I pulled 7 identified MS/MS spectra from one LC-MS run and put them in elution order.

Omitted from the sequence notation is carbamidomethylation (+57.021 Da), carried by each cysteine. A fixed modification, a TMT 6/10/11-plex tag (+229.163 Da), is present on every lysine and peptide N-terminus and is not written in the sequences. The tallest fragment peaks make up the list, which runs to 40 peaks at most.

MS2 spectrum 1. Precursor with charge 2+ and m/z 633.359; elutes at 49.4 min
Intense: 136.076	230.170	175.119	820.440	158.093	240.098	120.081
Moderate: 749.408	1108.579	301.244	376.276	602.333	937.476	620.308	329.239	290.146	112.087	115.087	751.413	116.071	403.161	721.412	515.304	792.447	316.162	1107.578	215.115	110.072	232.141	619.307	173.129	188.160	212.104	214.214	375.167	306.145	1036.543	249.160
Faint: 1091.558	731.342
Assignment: VGESFALTGR
Confidence: 99%
Next best: -
Identified fragments:
y1 175.119
y2 232.141
y7 751.413
y9 937.476
b1 329.239
b3 515.304
b4 602.333
b5 749.408
b6 820.440
y1-NH3 158.093
y2-NH3 215.115
y3-NH3 316.162
a1 301.244
a5 721.412
a6 792.447
int SFA 306.145
imm. R-NH3 112.087
imm. F 120.081
tag ion 230.170

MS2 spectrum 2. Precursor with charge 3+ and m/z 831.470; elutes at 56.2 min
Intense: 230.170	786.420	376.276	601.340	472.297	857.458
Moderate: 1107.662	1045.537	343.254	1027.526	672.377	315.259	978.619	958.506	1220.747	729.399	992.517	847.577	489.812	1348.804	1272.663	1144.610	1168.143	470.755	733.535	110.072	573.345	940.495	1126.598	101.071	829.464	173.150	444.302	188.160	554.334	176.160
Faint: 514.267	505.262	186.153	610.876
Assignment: LEEAGGATSVQIEMNKK
Confidence: 90%
Next best: -
Identified fragments:
y1 376.276
y2 733.535
y3 847.577
y4 978.619
y4^2 489.812
y5 1107.662
y5^2 554.334
y6 1220.747
y6^2 610.876
y7 1348.804
b1 343.254
b2 472.297
b3 601.340
b4 672.377
b5 729.399
b6 786.420
b7 857.458
b8 958.506
b9 1045.537
b10 1144.610
b11 1272.663
b8-H2O 940.495
b9-H2O 1027.526
b10-H2O 1126.598
a1 315.259
a2 444.302
a3 573.345
a7 829.464
imm. Q 101.071
tag ion 230.170

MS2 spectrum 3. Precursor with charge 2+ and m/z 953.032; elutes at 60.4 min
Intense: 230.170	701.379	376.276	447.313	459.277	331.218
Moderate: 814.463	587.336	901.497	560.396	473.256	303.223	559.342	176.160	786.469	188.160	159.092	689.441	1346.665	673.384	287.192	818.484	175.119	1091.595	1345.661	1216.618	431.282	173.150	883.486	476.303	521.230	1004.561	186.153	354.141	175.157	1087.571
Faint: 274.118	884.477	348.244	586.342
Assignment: TQQNLSWEEIAK
Confidence: 99%
Next best: -
Identified fragments:
y1 376.276
y2 447.313
y3 560.396
y4 689.441
y5 818.484
y6 1004.561
y7 1091.595
b1 331.218
b2 459.277
b3 587.336
b4 701.379
b5 814.463
b6 901.497
b7 1087.571
b8 1216.618
b9 1345.661
b6-H2O 883.486
a1 303.223
a2 431.282
a3 559.342
a4 673.384
a5 786.469
int SW 274.118
imm. W 159.092
tag ion 230.170
b9 isotope 1346.665

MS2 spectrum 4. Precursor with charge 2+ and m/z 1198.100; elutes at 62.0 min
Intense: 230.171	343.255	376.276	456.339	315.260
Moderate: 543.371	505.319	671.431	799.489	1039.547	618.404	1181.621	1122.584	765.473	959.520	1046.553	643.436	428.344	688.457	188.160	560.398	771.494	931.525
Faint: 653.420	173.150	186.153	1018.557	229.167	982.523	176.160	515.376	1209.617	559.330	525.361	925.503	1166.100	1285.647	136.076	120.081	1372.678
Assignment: LLSQQCSYM[Oxidation]GGCFLEK
Confidence: 99%
Next best: -
Identified fragments:
y1 376.276
y2 505.319
y3 618.404
y4 765.473
y5 925.503
y6 982.523
y7 1039.547
b1 343.255
b2 456.339
b3 543.371
b4 671.431
b5 799.489
b6 959.520
b7 1046.553
b8 1209.617
y8-CH4SO 1122.584
y9-CH4SO 1285.647
y10-CH4SO 1372.678
b3-H2O 525.361
b4-H2O 653.420
a1 315.260
a2 428.344
a3 515.376
a4 643.436
a5 771.494
a6 931.525
a7 1018.557
a8 1181.621
prec-CH4SO^2 1166.100
imm. F 120.081
imm. Y 136.076
tag ion 230.171

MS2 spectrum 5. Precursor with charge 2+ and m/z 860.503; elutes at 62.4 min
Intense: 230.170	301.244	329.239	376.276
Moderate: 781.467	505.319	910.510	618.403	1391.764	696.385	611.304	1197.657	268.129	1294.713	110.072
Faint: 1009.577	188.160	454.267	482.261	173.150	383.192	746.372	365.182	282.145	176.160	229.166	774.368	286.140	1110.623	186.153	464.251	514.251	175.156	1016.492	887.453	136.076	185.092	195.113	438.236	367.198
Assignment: VPPSTVEYLEK
Confidence: 99%
Next best: -
Identified fragments:
y1 376.276
y2 505.319
y3 618.403
y4 781.467
y5 910.510
y6 1009.577
y7 1110.623
y8 1197.657
y9 1294.713
y10 1391.764
y10^2 696.385
b1 329.239
a1 301.244
int PS 185.092
int PP 195.113
int PST-H2O 268.129
int PPS 282.145
int PST 286.140
int PPST 383.192
int PPSTV 482.261
int PSTVE 514.251
int PPSTVE 611.304
imm. Y 136.076
tag ion 230.170

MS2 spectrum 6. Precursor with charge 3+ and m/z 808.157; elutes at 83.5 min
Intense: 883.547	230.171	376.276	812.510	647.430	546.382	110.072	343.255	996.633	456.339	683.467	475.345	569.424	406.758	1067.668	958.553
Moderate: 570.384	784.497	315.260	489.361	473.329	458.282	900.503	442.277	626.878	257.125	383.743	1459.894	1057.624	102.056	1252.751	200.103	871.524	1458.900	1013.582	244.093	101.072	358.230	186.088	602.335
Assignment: LLLNEAIAQGLVSSHTAVK
Confidence: 99%
Next best: -
Identified fragments:
y1 376.276
y2 475.345
y3 546.382
y4 647.430
y5 784.497
y6 871.524
y7 958.553
y8 1057.624
b1 343.255
b2 456.339
b3 569.424
b4 683.467
b5 812.510
b6 883.547
b7 996.633
b8 1067.668
b10 1252.751
y5-H2O^2 383.743
a1 315.260
int QG 186.088
int AQ 200.103
int NE 244.093
int AQG 257.125
imm. Q 101.072
imm. E 102.056
imm. H 110.072
tag ion 230.171

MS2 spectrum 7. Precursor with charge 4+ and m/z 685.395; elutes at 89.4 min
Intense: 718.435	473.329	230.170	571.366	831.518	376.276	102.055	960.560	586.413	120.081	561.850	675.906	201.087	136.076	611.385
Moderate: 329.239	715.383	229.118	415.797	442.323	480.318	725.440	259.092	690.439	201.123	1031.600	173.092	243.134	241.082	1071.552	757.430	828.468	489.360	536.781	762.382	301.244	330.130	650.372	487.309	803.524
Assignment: VIEFLEAEEVEVYEKPK
Confidence: 99%
Next best: -
Identified fragments:
y1 376.276
y2 473.329
y3^2 415.797
y4^2 480.318
y5^2 561.850
y6^2 611.385
y7^2 675.906
y8^2 725.440
b1 329.239
b2 442.323
b3 571.366
b4 718.435
b5 831.518
b6 960.560
b7 1031.600
a1 301.244
a4 690.439
a5 803.524
int EA-CO 173.092
int EA 201.087
int EV-CO 201.123
int EV 229.118
int EE-H2O 241.082
int IE 243.134
int EE 259.092
int EAE 330.130
int EK 487.309
int YEK 650.372
imm. E 102.055
imm. F 120.081
imm. Y 136.076
tag ion 230.170

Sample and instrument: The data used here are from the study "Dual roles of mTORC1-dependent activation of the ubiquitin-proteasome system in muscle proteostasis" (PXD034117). Organism(s): Mus musculus. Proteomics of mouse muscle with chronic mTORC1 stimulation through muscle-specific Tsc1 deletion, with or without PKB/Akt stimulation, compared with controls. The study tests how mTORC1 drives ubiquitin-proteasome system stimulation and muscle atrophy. Experimental condition: material: skeletal muscle. Proteins were cut into peptides with trypsin. Measurements were performed with Q Exactive HF as the instrument.